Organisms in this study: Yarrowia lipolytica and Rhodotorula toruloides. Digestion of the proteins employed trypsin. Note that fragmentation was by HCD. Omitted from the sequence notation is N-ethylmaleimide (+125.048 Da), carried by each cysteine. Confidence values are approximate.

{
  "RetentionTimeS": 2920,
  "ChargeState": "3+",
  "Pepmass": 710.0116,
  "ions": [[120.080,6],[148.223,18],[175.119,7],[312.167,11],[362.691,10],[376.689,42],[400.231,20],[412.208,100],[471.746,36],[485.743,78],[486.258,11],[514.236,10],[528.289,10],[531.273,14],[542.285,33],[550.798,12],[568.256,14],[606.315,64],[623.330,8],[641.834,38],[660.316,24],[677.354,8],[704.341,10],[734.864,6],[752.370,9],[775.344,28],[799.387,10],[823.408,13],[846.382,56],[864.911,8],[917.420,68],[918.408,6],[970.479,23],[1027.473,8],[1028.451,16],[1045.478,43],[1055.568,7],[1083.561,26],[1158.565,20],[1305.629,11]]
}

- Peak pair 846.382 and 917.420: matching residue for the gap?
  Observed difference: 71.038. Matching residue: alanine (A). Residue mass: 71.037.

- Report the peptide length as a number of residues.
  Residues: 18.

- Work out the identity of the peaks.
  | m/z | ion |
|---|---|
| 175.119 | y1 +R |
| 400.231 | y3 +PQ |
| 531.273 | y4 +M |
| 660.316 | y5 +E |
| 775.344 | y6 +D |
| 846.382 | y7 +A |
| 917.420 | y8 +A |
| 1045.478 | y9 +Q |
| 1158.565 | y10 +L |
| 1305.629 | y11 +F |
| 623.330 | b5 |
| 312.167 | b5^2+ |
| 752.370 | b6 +E |
| 376.689 | b6^2+ |
| 823.408 | b7 +A |
| 412.208 | b7^2+ |
| 970.479 | b8 +F |
| 485.743 | b8^2+ |
| 1083.561 | b9 +L |
| 542.285 | b9^2+ |
| 606.315 | b10^2+ +Q |
| 641.834 | b11^2+ +A |
| 677.354 | b12^2+ +A |
| 734.864 | b13^2+ +D |
| 799.387 | b14^2+ +E |
| 864.911 | b15^2+ +M |
| 1027.473 | y9-18 |
| 1028.451 | y9-17 |
| 1055.568 | a9 |
| 704.341 | parent-17^3+ |
| 120.080 | F immonium |

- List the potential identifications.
  RISEHEAFLQAADEMPQR
Estimated confidence: 99%
Runners-up: nothing close

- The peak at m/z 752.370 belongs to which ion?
  At m/z 752.370: b6, corresponding to the first 6 residues (RISEHE), charge 1+.

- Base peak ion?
  Ion: b7^2+. m/z: 412.208. Corresponds to the first 7 residues (RISEHEA), charge 2+.

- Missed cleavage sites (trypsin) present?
  Cleavage did not occur after R1; the total is 1.

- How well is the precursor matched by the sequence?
  Referenced to the computed m/z of 710.0129, the error is -1.8 ppm.